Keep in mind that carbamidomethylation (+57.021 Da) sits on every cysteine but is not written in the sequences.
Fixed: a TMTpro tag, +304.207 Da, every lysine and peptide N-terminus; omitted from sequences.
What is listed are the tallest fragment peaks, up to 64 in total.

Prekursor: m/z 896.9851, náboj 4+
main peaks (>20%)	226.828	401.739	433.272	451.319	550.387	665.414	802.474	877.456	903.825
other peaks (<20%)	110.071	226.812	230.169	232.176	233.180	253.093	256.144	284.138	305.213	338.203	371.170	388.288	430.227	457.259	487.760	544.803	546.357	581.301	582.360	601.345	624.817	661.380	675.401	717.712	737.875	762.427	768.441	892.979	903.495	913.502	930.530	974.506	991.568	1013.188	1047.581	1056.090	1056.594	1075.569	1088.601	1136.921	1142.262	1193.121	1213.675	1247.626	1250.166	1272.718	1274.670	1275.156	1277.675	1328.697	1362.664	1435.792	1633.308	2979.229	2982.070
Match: QLESDPWSNIENKYAIGTQHDVK - 99%
PTMs: only the fixed ones
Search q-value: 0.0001
Protein: Small ribosomal subunit protein bS1 (rpsA, Q6MP05)
Species: Bdellovibrio bacteriovorus
Annotated peaks: 110.07 (Imm-H), 253.09 (int HD), 256.14 (int PW-CO), 284.14 (int PW), 305.21 (whole tag), 371.17 (int PWS), 401.74 (y4²⁺), 433.27 (b1), 451.32 (y1), 457.26 (y5-NH3²⁺), 544.80 (y7²⁺), 546.36 (b2), 550.39 (y2), 601.35 (y8²⁺), 661.38 (y12³⁺), 665.41 (y3), 675.40 (b3), 762.43 (b4), 802.47 (y4), 877.46 (b5), 903.50 (y18³⁺), 913.50 (y5-NH3), 930.53 (y5), 974.51 (b6), 991.57 (y12²⁺), 1047.58 (y13-NH3²⁺), 1056.09 (y13²⁺), 1056.59 (y13²⁺ isotope), 1075.57 (b13²⁺), 1088.60 (y7), 1247.63 (b8), 1272.72 (y9), 1277.68 (b17²⁺), 1435.79 (y10)

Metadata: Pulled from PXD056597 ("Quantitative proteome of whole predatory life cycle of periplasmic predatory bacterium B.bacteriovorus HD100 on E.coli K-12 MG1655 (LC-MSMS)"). The sample was obtained from Bdellovibrio bacteriovorus HD100. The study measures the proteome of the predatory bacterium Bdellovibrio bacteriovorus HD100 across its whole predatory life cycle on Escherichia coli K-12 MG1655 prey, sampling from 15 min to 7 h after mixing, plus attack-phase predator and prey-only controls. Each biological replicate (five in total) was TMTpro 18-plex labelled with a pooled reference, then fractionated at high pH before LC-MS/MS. Experimental condition: strain: HD100 and K-12 MG1655; material: cell pellet; genotype: wild type; medium: Ca/HEPES buffer. The proteins had been digested by trypsin. What were the spectra measured on? Orbitrap Fusion Lumos.